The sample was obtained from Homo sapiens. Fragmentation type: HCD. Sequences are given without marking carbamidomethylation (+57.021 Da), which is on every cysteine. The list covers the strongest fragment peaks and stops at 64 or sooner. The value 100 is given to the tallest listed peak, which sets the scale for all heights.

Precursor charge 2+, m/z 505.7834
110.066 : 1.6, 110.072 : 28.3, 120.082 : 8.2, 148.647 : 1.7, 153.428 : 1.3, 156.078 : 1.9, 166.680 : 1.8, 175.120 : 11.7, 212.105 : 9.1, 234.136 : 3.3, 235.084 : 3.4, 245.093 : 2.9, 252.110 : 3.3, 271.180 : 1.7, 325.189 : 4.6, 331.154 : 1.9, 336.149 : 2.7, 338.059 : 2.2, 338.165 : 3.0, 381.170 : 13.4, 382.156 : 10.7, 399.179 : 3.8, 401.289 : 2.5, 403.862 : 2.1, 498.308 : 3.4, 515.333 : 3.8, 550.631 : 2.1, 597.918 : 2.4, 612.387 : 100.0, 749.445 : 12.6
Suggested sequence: FNHPNILR (secure, 99%)
Molecular formula: C46H71N15O11 | Calculated mass: 1009.5457 Da | Matched intensity: 88% | Cleavages seen: 5 of 7 | Protein: Serine/threonine-protein kinase 16 (STK16, O75716)
Interpreted peaks:
y5	612.387
H immonium	110.072
b3-H2O	381.170
y6	749.445
y1	175.120
b3-NH3	382.156
int(PN)	212.105
F immonium	120.082
int(PNI)	325.189
y4	515.333
b3	399.179
y4-NH3	498.308
int(NH)	252.110
b2-NH3	245.093
y3	401.289
y2-NH3	271.180